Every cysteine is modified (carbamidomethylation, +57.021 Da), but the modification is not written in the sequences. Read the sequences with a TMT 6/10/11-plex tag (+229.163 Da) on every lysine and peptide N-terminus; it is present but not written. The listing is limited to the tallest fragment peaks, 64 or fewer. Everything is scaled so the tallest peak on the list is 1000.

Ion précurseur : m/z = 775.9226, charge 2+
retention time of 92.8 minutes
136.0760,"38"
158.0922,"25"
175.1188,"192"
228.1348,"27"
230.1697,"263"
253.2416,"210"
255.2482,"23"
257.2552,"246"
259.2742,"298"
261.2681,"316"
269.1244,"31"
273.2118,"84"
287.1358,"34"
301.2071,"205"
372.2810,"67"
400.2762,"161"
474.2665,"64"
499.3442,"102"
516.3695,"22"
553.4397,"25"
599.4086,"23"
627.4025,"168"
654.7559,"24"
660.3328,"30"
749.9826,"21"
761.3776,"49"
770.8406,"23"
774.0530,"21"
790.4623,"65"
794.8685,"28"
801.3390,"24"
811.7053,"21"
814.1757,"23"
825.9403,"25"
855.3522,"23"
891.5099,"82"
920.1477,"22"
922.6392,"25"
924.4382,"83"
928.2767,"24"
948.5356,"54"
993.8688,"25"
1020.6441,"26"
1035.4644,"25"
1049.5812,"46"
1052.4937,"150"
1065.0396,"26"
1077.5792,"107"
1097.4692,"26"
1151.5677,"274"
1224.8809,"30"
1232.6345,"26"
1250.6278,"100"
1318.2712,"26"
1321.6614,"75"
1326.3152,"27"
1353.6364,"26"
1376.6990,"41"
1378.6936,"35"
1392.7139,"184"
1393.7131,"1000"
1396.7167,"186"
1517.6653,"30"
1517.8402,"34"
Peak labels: 175.1188 y1 +R; 474.2665 y4 +VAE; 660.3328 y6 +GE; 761.3776 y7 +T; 924.4382 y8 +Y; 1052.4937 y9 +Q; 1151.5677 y10 +V; 1250.6278 y11 +V; 301.2071 b1 +A; 400.2762 b2 +V; 499.3442 b3 +V; 627.4025 b4 +Q; 790.4623 b5 +Y; 891.5099 b6 +T; 948.5356 b7 +G; 1077.5792 b8 +E; 158.0922 y1-NH3; 287.1358 y2-NH3; 1035.4644 y9-NH3; 1232.6345 y11-H2O; 273.2118 a1; 372.2810 a2; 599.4086 a4; 1049.5812 a8; 136.0760 Y immonium; 230.1697 tag ion
Candidate: AVVQYTGEVAER
Probability: 0.99
PTMs: only the fixed ones
Elemental formula: C65[13C]4H112N17[15N]O22
Calculated monoisotopic mass: 1549.8303 Da
Explained intensity: 43%
Backbone bonds with an ion: 9 of 11
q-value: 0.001
Source protein: long-chain-fatty-acid--CoA ligase (MGAL_10B048638, A0A8B6BSQ7)
Order not shown by the fragments: V9-E11

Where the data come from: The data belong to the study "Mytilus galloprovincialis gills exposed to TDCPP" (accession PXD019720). Source species: Mytilus galloprovincialis. Sample details: run type: fraction series; material: gills; mixed conditions: control, solvent control (acetone) and TDCPP 10 µg/L at 7 and 28 days; extract: high pH reversed-phase peptide fraction; fraction: fraction 2. The protein sample was treated with trypsin for digestion. Measured on LTQ Orbitrap Elite.